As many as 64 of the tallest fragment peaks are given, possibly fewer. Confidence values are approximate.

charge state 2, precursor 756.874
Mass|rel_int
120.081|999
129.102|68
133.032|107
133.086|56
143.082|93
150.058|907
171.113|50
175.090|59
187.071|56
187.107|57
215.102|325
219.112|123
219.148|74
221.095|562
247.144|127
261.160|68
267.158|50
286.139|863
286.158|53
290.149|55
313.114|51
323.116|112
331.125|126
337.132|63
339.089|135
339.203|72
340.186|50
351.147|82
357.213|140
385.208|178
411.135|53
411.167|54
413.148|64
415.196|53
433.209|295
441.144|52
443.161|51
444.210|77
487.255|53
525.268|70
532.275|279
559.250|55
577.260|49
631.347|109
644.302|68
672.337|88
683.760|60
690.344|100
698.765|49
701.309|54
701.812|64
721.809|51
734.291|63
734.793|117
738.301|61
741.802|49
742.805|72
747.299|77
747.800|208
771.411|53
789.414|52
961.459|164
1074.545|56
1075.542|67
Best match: VDAVFVGTGDLFAAM, very strong
Modifications: none | Molecular formula: C69H105N15O21S | Monoisotopic mass: 1511.7330 Da | Intensity explained: 67% | Bonds covered: 10 of 14 | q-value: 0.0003 | Organism: Homo sapiens | Stretches of unproven order: V1-D2, G7-T8, G9-D10, F12-A13
Fragment matches: 150.058: y1+; 221.095: y2+; 215.102: b2+; 286.139: b3+; 385.208: b4+; 532.275: b5+; 631.347: b6+; 789.414: b8+; 961.459: b10+; 1074.545: b11+; 187.107: a2+; 357.213: a4+; 143.082: int. AA; 171.113: int. AV; 187.071: int. DA; 219.112: int. FA; 219.148: int. VF-CO; 247.144: int. VF; 261.160: int. LF; 290.149: int. FAA; 331.125: int. GTGD; 433.209: int. DAVF; 120.081: Imm-F; 1075.542: b11+ iso1

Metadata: The sample derives from Homo sapiens. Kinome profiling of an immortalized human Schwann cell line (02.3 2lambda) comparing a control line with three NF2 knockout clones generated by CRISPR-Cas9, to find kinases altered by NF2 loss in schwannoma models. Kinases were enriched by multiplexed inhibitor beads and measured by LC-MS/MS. Experimental condition: strain: hTERT ipn02.3 2lambda Schwann cell line; material: cultured Schwann cells; genotype: NF2 knockout; clone: NF2 knockout clone 3; medium: DMEM with 10% fetal bovine serum; extract: multiplexed kinase inhibitor bead (MIB) enrichment. The digest was prepared with trypsin. For these measurements the instrument was Q Exactive HF and fragmentation was done by HCD.